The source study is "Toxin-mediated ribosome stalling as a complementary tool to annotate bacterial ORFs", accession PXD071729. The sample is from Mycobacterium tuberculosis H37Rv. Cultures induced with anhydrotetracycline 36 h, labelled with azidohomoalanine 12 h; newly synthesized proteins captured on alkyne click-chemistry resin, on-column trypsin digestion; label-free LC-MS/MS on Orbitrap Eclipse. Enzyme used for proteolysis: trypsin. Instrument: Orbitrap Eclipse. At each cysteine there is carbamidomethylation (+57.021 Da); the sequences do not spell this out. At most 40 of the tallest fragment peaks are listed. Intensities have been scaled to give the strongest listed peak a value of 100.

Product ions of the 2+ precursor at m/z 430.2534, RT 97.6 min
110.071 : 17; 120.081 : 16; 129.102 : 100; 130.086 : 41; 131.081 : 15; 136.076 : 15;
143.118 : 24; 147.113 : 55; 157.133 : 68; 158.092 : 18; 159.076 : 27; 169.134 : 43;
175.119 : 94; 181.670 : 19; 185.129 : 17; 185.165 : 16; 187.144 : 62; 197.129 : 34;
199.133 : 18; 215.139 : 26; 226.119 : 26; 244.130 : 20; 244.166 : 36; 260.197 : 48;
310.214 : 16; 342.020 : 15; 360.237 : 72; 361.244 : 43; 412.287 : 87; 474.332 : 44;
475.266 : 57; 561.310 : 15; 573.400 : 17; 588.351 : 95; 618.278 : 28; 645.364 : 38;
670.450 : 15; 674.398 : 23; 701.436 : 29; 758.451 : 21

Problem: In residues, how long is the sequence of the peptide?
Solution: Residue count: 8.

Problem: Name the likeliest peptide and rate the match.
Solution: TGLLDGKR [0.99]

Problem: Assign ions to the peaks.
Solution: a2 (131.081) | y1-NH3 (158.092) | b2 (159.076) | y1 (175.119) | a3 (244.166) | y3 (360.237) | y4 (475.266) | y5 (588.351) | y6 (701.436) | y7 (758.451)